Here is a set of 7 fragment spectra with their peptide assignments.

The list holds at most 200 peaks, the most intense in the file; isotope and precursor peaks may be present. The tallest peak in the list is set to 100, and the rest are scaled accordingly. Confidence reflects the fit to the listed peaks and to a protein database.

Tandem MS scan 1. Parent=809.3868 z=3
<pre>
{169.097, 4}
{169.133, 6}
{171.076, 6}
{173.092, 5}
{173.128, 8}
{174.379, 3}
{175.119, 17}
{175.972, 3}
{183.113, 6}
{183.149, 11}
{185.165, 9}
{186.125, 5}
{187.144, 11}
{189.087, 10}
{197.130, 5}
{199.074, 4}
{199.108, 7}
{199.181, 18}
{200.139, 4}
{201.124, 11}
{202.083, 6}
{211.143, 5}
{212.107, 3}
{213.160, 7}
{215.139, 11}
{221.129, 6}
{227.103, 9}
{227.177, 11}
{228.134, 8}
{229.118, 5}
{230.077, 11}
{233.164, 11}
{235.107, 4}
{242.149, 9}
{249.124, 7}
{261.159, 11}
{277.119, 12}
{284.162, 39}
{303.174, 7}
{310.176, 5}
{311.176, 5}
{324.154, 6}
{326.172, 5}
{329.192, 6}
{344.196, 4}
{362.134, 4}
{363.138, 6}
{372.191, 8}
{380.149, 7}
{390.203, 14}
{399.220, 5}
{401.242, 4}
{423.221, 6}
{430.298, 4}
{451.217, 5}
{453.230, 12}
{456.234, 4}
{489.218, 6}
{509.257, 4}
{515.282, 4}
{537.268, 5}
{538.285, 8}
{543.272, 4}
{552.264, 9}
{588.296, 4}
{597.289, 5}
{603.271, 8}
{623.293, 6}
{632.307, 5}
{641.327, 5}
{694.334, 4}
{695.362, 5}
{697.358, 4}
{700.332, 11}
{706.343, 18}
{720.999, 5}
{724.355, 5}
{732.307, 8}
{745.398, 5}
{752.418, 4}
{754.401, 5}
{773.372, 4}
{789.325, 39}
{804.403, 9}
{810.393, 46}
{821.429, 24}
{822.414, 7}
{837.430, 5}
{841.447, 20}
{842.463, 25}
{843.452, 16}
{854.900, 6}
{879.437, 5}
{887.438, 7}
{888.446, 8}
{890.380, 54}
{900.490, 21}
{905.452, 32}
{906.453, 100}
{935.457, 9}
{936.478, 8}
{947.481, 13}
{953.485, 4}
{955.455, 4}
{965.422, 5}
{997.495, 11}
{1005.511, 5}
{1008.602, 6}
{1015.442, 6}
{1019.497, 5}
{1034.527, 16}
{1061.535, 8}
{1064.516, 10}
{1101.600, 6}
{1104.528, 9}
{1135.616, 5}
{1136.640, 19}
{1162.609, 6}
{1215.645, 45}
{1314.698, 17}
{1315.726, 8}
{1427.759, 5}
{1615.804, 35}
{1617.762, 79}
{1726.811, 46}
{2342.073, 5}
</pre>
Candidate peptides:
* EFLFYPPEVEATITGENC(cam)PGR	0.90
Mods: carbamidomethylation on C18 | Chemical formula: C109H160N26O35S | Calculated mass: 2425.1260 Da | Organism: Danio rerio
Peak labels:
890.380	y8
1726.811	y16
789.325	y7
175.119	y1
390.203	b3
277.119	b2
700.332	b5
1104.528	y10
552.264	int PPEVE
372.191	b3-H2O
732.307	y6
603.271	y5
249.124	a2
423.221	int PPEV
329.192	y3
854.900	y16-H2O(2+)
489.218	y4
324.154	int PPE
537.268	b4
326.172	int PEV

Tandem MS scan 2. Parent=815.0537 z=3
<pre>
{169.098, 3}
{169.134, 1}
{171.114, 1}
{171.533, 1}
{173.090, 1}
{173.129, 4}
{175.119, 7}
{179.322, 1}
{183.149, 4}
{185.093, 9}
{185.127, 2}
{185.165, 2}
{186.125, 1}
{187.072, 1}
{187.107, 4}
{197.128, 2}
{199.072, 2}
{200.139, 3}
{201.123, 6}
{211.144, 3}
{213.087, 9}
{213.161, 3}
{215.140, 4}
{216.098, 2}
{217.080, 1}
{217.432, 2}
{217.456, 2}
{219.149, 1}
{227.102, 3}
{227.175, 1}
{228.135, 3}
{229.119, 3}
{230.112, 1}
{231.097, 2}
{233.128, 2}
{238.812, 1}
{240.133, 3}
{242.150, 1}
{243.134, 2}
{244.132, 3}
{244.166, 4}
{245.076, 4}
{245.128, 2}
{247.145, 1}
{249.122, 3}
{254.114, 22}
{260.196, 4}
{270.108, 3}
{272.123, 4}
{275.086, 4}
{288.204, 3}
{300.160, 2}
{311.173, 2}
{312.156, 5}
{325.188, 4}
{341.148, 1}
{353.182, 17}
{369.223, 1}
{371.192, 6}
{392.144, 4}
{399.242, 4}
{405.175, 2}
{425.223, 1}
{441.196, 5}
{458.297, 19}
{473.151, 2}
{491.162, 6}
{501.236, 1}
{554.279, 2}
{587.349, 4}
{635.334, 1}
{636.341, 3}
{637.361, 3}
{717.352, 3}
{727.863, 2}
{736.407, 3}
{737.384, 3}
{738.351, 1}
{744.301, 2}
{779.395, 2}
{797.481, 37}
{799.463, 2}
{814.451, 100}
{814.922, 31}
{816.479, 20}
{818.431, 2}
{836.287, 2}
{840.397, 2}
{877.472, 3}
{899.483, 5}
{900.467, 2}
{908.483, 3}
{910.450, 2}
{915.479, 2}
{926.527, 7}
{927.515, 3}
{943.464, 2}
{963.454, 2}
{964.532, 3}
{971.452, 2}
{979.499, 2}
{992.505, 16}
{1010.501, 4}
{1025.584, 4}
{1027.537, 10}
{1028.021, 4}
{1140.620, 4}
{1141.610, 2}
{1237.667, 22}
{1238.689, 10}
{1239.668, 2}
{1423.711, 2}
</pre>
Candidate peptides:
* (ac)-AASVEDEFEDAPDVEPLEPTLK	0.99
Mods: acetylation on the N-terminus | Chemical formula: C107H163N23O42 | Calculated mass: 2442.1326 Da | Organism: Danio rerio
Peak labels:
797.481	y7
1237.667	y11
254.114	b3-H2O
458.297	y4
353.182	b4-H2O
185.093	b2
213.087	int PD
926.527	y8
201.123	int VE-CO
371.192	b4
312.156	int PDV
441.196	int PDVE
392.144	int DEF
183.149	int PL-CO
260.196	y2
272.123	b3
1140.620	y10
245.076	int ED
399.242	y7(2+)
215.140	int TL
587.349	y5
187.107	int SV
1025.584	y9
229.119	int VE
227.102	int EP
169.098	int AP
211.144	int PL
244.132	a3
243.134	int LE
1423.711	y13
963.454	y17-H2O(2+)
197.128	int TL-H2O
744.301	b7
217.080	int ED-CO
187.072	int DA

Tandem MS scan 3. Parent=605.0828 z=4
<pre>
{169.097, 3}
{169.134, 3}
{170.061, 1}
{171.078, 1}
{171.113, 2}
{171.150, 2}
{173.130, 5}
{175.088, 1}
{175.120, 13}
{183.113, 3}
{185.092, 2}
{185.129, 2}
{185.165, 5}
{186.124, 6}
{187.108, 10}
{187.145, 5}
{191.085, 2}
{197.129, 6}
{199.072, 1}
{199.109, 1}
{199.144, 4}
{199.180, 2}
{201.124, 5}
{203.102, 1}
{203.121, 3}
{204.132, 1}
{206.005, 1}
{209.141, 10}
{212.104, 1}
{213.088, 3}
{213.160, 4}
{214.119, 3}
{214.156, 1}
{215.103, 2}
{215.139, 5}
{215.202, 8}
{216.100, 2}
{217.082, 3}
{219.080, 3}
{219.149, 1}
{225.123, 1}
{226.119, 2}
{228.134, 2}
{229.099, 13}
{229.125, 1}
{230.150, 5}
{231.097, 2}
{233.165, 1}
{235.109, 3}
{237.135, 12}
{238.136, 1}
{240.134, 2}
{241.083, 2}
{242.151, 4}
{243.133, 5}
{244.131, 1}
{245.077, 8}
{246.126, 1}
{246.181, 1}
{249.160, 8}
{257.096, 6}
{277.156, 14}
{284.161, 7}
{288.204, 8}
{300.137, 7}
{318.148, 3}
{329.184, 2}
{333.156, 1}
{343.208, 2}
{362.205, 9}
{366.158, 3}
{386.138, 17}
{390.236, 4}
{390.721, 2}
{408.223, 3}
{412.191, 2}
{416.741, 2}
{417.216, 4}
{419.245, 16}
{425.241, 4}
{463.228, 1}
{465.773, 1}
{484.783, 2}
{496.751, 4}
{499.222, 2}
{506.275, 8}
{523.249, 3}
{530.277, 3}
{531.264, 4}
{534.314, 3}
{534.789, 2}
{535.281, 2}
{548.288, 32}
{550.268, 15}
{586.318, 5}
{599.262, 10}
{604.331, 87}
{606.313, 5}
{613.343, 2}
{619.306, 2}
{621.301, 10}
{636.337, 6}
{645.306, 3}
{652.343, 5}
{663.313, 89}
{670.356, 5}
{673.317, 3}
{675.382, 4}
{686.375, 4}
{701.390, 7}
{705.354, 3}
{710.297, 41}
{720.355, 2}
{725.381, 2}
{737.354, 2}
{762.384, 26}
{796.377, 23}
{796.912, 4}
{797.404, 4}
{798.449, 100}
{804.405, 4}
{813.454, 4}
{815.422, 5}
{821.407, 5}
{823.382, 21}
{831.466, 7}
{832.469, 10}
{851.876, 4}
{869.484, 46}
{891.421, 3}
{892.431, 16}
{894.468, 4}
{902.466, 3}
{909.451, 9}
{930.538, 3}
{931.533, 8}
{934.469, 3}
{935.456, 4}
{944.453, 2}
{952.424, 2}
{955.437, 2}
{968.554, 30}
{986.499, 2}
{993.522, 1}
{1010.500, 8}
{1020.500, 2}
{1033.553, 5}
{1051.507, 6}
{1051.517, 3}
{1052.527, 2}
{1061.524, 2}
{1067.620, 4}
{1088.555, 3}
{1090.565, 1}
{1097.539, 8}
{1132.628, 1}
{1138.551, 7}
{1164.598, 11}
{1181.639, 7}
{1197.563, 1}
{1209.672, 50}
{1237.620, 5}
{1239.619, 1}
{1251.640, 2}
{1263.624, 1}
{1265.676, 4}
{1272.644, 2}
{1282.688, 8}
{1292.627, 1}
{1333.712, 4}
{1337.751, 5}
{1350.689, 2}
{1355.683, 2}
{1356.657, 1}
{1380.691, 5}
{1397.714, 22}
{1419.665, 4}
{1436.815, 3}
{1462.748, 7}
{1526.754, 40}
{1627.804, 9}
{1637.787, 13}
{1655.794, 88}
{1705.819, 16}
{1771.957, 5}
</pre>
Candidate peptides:
* VSMVTKPTYTELVVAPSVRPDK	0.90
Mods: none | Chemical formula: C108H181N27O33S | Calculated mass: 2416.3036 Da | Organism: Danio rerio
Peak labels:
798.449	y7
869.484	y8
968.554	y9
187.108	b2
701.390	y6
300.137	b3-H2O
1771.957	y16
1237.620	b11
417.216	b4
1067.620	y10
169.097	b2-H2O
318.148	b3
534.314	y10(2+)
725.381	b13(2+)
484.783	y9(2+)
390.721	y7-H2O(2+)
1350.689	b12
619.306	b11(2+)
244.131	y2-H2O
1090.565	b10-H2O

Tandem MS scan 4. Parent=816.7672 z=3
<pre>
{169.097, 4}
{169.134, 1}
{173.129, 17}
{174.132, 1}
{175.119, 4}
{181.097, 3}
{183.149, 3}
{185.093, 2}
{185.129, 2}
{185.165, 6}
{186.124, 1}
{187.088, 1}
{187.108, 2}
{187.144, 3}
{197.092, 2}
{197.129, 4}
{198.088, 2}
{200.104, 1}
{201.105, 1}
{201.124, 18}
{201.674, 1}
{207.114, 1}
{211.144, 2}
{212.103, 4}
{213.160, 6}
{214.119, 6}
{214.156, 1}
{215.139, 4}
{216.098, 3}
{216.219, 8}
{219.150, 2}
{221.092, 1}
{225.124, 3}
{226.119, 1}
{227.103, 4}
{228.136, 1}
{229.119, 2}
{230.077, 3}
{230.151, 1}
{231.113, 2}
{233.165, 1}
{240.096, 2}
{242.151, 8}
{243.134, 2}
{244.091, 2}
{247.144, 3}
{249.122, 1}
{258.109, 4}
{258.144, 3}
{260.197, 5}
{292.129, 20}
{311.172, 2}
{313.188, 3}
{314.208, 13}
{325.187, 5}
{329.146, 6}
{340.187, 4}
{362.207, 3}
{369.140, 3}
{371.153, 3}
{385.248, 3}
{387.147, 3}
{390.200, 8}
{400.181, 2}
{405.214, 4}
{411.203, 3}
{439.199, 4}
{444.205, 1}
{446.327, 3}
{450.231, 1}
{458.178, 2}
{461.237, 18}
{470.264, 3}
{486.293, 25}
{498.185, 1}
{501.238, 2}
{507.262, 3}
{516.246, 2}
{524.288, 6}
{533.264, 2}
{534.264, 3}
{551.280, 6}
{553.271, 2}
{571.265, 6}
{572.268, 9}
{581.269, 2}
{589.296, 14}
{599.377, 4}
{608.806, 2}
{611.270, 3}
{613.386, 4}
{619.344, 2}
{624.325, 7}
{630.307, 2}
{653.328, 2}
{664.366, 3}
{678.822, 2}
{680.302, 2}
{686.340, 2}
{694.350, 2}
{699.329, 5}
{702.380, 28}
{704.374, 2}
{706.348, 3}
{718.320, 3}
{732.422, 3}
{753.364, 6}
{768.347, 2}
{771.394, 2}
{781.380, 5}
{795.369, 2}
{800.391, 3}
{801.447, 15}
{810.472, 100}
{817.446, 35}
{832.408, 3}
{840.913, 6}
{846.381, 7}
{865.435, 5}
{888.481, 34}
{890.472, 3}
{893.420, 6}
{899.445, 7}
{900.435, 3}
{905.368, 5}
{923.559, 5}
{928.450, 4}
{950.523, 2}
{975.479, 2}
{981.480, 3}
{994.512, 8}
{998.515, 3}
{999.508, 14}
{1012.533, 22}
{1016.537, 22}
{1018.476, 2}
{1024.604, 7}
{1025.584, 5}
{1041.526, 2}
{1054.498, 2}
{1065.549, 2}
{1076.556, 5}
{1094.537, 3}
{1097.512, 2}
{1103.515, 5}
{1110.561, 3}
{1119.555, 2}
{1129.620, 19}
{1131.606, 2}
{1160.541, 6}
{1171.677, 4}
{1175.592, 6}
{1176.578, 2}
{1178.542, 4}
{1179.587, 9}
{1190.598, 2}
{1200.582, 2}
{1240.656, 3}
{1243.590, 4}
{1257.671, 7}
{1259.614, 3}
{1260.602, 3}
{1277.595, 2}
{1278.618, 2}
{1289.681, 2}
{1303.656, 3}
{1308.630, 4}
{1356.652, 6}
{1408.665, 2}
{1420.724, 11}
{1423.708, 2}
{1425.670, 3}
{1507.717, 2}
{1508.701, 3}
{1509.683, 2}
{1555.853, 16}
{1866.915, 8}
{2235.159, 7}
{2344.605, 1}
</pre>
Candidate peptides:
* VNDAENLHPSTVFTIPNLPELK	0.99
Mods: none | Chemical formula: C110H174N28O35 | Calculated mass: 2447.2696 Da | Organism: Danio rerio
Peak labels:
810.472	y7
486.293	y4
1016.537	y18-NH3(2+)
2235.159	y20
1024.604	y9
214.119	b2
893.420	b8
329.146	b3
1160.541	b11-H2O
551.280	int PNLPE
325.187	int IPN
260.197	y2
923.559	y8
1171.677	y10
1178.542	b11
340.187	int LPE
599.377	y5
362.207	int FTI
664.366	int PNLPEL
1259.614	b12-H2O
1508.701	b14-NH3
197.092	b2-NH3
630.307	b12-H2O(2+)
1507.717	b14-H2O
400.181	b4
186.124	a2

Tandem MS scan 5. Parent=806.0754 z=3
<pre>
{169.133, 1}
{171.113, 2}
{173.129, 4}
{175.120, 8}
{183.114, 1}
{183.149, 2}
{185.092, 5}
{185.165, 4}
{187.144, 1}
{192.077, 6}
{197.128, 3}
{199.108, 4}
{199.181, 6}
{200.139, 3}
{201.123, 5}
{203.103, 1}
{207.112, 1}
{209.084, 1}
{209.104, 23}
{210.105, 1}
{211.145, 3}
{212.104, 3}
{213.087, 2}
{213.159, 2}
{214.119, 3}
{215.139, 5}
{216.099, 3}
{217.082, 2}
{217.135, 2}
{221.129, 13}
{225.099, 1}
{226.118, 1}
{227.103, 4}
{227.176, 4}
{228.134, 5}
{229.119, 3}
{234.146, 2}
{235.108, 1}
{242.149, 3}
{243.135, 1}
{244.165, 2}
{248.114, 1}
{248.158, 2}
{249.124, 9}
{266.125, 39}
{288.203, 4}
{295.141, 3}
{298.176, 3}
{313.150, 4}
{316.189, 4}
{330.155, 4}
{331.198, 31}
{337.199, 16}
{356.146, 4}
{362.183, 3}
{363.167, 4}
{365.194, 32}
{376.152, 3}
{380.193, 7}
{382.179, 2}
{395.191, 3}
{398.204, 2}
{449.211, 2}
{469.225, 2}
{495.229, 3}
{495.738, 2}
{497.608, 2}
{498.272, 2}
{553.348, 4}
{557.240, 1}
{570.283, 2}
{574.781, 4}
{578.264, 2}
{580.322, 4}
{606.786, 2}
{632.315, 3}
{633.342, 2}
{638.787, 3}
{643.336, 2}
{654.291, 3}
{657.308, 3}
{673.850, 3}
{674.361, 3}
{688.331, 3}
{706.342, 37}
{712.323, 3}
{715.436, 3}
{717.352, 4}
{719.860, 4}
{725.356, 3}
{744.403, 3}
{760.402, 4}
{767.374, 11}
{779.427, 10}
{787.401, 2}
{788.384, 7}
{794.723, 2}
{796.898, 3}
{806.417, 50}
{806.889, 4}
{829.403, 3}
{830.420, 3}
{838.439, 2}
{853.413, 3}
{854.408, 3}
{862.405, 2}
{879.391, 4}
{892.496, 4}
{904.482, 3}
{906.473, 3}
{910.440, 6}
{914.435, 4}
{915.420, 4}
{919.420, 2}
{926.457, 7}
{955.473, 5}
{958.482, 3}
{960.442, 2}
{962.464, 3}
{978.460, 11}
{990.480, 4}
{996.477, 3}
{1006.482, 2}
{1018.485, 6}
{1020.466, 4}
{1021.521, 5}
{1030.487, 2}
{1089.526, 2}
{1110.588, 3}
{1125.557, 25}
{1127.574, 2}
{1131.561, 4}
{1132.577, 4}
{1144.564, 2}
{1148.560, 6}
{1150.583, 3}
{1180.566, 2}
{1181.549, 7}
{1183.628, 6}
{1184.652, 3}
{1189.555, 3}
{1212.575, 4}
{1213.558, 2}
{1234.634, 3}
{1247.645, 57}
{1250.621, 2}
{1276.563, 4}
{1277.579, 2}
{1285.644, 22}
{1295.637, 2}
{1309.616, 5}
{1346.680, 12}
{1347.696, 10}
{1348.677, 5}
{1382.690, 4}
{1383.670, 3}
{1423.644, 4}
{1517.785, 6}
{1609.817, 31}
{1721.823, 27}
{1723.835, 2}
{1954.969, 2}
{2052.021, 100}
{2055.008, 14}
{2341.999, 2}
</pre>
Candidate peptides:
* AHGVPPAEC(cam)VLPFHVVPYDPSK	0.90
Mods: carbamidomethylation on C9 | Chemical formula: C112H166N28O30S | Calculated mass: 2415.2045 Da | Organism: Danio rerio
Peak labels:
2052.021	y18
266.125	b3
706.342	y6
365.194	b4
331.198	y3
209.104	b2
1285.644	y11
337.199	a4
380.193	b8(2+)
788.384	y7-NH3
1018.485	b10
1131.561	b11
580.322	int PFHVV
990.480	a10
904.482	y8
654.291	int PPAEC(cam)V
376.152	int PYD
395.191	int PPAE
688.331	y6-H2O
234.146	y2
919.420	b9
643.336	y11(2+)
787.401	y7-H2O
1954.969	y17
248.114	b3-H2O
210.105	b2 isotope
557.240	int PAEC(cam)V

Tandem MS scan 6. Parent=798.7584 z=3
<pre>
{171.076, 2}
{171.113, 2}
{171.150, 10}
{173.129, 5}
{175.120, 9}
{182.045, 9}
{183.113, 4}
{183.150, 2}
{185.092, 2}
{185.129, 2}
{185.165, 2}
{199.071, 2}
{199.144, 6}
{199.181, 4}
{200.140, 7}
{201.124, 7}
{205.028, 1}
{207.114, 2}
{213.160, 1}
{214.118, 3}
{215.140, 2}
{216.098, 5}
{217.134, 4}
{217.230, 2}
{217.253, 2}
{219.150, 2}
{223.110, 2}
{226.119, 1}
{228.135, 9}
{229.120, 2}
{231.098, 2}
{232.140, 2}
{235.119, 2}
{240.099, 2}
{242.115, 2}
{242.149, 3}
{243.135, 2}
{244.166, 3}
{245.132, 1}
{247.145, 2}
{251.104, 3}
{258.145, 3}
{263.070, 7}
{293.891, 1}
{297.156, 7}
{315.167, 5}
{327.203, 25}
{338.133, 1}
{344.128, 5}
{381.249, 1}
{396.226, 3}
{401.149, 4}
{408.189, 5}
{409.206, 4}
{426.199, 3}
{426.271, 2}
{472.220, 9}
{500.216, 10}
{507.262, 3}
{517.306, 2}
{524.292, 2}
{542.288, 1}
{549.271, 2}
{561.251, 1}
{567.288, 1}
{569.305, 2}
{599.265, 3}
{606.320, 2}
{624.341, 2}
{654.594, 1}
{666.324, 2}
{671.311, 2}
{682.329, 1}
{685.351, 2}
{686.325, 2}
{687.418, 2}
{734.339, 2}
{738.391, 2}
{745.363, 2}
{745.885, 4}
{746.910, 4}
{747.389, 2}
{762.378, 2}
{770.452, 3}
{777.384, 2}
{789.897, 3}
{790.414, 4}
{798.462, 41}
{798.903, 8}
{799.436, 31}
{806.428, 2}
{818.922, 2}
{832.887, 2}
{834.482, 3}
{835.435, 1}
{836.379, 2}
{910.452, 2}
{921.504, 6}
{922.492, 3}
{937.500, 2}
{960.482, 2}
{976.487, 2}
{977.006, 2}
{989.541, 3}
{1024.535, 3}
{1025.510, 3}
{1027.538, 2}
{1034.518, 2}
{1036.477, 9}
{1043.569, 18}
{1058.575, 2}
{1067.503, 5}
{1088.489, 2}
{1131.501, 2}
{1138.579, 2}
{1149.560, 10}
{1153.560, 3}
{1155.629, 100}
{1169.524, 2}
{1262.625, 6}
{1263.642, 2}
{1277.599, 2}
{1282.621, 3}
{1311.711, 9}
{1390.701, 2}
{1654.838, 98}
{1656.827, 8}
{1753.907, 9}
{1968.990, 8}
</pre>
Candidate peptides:
* VVQVNTVPMDGVPHSFAVQTLR	0.99
Mods: none | Chemical formula: C106H172N30O31S | Calculated mass: 2393.2525 Da | Organism: Danio rerio
Peak labels:
1155.629	y10
1654.838	y15
327.203	b3
171.150	a2
500.216	int PMDGV
228.135	int VQ
175.120	y1
1311.711	y12
1753.907	y16
1968.990	y18
201.124	int TV
200.140	int VQ-CO
297.156	int VNT-H2O
199.144	b2
315.167	int VNT
173.129	int TV-CO
344.128	int PMD
216.098	int NT
183.113	int TV-H2O
401.149	int PMDG
834.482	y7
214.118	int VN
687.418	y6
426.271	b4
235.119	int PH
517.306	y4
1058.575	y9
171.113	int AV
976.487	y18-NH3(2+)
215.140	int TL
624.341	b6-NH3
818.922	y15-H2O(2+)

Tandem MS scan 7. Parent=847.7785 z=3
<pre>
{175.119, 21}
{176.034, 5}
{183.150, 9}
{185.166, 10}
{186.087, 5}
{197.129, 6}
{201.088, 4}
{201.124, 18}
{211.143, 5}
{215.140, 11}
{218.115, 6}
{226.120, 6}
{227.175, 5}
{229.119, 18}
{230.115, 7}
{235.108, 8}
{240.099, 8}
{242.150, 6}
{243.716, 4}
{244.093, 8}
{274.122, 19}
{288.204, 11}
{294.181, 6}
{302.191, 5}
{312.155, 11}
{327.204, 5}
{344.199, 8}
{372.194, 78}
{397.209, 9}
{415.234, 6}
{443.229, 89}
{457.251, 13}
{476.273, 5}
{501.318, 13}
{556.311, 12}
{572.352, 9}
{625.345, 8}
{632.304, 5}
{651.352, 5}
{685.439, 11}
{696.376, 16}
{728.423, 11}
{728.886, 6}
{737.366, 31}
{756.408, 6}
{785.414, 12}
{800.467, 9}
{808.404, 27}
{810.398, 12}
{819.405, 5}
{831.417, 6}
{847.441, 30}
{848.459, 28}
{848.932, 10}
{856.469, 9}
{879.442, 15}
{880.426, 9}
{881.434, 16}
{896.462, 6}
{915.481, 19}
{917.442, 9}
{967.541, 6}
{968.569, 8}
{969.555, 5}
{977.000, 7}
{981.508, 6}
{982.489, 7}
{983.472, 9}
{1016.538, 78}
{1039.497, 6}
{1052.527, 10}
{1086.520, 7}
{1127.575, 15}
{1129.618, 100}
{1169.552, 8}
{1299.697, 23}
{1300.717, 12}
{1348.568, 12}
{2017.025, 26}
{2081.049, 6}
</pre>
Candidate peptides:
* (pyro)-QLFALSAAAEEQGILTDDLANVIR	0.99
Mods: cyclisation to pyroglutamate on the N-terminus | Chemical formula: C112H181N29O38 | Calculated mass: 2540.3122 Da | Organism: Danio rerio
Peak labels:
1129.618	y10
443.229	b4
372.194	b3
1016.538	y9
175.119	y1
915.481	y8
201.124	int LS
229.119	int DL
696.376	b7-H2O
501.318	y4
785.414	b8
556.311	b5
215.140	int LT
685.439	y6
288.204	y2
800.467	y7
572.352	y5
856.469	b9
625.345	b6-H2O
344.199	a3
230.115	int SAA
197.129	a2
2081.049	y20-H2O
415.234	a4
327.204	int NVI
227.175	int IL
186.087	int QG
201.088	int AE

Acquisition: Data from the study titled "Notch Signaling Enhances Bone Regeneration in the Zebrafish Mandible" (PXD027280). The sample is from Danio rerio. Enzyme used for proteolysis: trypsin. These spectra were measured on Q Exactive HF. Fragments with a clear isotope pattern were recalculated as singly charged ions.